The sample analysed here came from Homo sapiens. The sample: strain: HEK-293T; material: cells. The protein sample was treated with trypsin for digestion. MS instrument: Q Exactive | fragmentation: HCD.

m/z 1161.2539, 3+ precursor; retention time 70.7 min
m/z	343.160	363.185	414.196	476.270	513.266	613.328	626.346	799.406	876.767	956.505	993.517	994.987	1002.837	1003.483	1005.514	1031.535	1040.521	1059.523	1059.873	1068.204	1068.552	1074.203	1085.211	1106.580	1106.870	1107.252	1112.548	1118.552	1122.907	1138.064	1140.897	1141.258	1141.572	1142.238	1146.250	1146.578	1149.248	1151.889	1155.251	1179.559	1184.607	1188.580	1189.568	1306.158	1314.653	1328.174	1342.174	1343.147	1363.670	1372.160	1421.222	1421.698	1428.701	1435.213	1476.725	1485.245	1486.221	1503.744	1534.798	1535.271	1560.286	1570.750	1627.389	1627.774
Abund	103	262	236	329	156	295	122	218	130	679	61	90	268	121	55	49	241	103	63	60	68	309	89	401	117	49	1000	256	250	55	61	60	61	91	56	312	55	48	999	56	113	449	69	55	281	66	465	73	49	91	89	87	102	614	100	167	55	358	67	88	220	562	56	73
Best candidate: DINAVLIDMERQGDVYRQGTTPPIWHLTDK
How sure: very high
Close rivals: none close
Modified residues: none | Formula: C153H241N43O48S | Calculated monoisotopic mass: 3480.7460 Da | Precursor mass error: -1.8 ppm | Explained intensity: 59% | Bonds covered: 17 of 29 | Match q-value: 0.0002 | Species: Homo sapiens | Precursor neutral mass: 3480.740 Da | Order not shown by the fragments: M9-E10, R11-D14, V15-R17, Q18-T20, P22-I24, T28-K30
Peak labels:
363.185: y3
476.270: y4
613.328: y5
799.406: y6
956.505: y16²⁺
1184.607: y20²⁺
1314.653: y22²⁺
1372.160: y23²⁺
1428.701: y24²⁺
1485.245: y25²⁺
1085.211: y28³⁺
1122.907: y29³⁺
343.160: b3
414.196: b4
513.266: b5
626.346: b6
1570.750: b14
994.987: b17²⁺
1138.064: b20²⁺
1188.580: b21²⁺
1342.174: b24²⁺
1435.213: b25²⁺
1503.744: b26²⁺
1560.286: b27²⁺
1155.251: prec-H2O³⁺